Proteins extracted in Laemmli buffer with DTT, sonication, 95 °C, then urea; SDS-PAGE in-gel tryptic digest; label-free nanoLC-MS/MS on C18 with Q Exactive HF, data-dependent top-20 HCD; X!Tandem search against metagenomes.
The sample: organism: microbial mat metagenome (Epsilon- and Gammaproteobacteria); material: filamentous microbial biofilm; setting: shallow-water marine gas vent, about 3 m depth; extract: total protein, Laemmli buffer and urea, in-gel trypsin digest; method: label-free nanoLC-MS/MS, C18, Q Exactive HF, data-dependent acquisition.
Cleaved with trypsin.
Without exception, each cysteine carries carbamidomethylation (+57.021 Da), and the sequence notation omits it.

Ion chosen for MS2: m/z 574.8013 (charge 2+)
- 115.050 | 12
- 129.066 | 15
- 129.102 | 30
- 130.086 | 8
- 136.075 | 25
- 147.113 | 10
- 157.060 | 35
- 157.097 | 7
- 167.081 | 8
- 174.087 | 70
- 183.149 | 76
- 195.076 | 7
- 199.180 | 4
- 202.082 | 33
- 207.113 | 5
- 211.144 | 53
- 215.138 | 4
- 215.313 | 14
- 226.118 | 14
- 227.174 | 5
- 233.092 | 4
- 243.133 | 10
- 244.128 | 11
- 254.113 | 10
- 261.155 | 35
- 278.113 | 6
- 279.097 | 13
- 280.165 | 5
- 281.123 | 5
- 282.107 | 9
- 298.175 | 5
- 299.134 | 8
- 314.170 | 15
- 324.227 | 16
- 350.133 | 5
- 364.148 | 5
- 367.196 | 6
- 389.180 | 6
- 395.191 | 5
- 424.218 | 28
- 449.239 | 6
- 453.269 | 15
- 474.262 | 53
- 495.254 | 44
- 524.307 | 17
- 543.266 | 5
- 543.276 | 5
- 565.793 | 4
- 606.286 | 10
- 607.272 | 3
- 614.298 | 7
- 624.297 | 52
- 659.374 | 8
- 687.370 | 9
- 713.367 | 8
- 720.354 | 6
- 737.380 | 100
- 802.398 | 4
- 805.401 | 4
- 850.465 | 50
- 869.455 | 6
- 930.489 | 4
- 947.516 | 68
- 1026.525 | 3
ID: NSPLLEAYNK, 0.99
PTMs: none; Share of listed intensity explained: 81%; Cleavages seen: 8 of 9; Observed mass: 1147.588 Da; Residues whose order the peaks leave open: N1-S2
Peak assignments:
- 115.050 | 12 ?
- 129.066 | 15 ?
- 129.102 | 30 y1-H2O
- 130.086 | 8 y1-NH3
- 136.075 | 25 immonium Y
- 147.113 | 10 y1
- 157.060 | 35 ?
- 157.097 | 7 ?
- 167.081 | 8 ?
- 174.087 | 70 a2
- 183.149 | 76 internal PL-CO
- 195.076 | 7 ?
- 199.180 | 4 internal LL-CO
- 202.082 | 33 b2
- 207.113 | 5 ?
- 211.144 | 53 internal PL
- 215.138 | 4 internal LE-CO
- 215.313 | 14 ?
- 226.118 | 14 ?
- 227.174 | 5 internal LL
- 233.092 | 4 ?
- 243.133 | 10 internal LE
- 244.128 | 11 y2-NH3
- 254.113 | 10 ?
- 261.155 | 35 y2
- 278.113 | 6 internal YN
- 279.097 | 13 ?
- 280.165 | 5 internal SPL-H2O
- 281.123 | 5 b3-H2O
- 282.107 | 9 b3-NH3
- 298.175 | 5 internal SPL
- 299.134 | 8 b3
- 314.170 | 15 internal LEA
- 324.227 | 16 internal PLL
- 350.133 | 5 ?
- 364.148 | 5 internal EAY
- 367.196 | 6 ?
- 389.180 | 6 ?
- 395.191 | 5 b4-NH3
- 424.218 | 28 y3
- 449.239 | 6 ?
- 453.269 | 15 internal PLLE
- 474.262 | 53 y8^2+
- 495.254 | 44 y4
- 524.307 | 17 internal PLLEA
- 543.266 | 5 ?
- 543.276 | 5 ?
- 565.793 | 4 prec-H2O^2+
- 606.286 | 10 y5-H2O
- 607.272 | 3 y5-NH3
- 614.298 | 7 ?
- 624.297 | 52 y5
- 659.374 | 8 ?
- 687.370 | 9 internal PLLEAY
- 713.367 | 8 ?
- 720.354 | 6 y6-NH3
- 737.380 | 100 y6
- 802.398 | 4 ?
- 805.401 | 4 ?
- 850.465 | 50 y7
- 869.455 | 6 ?
- 930.489 | 4 y8-NH3
- 947.516 | 68 y8
- 1026.525 | 3 ?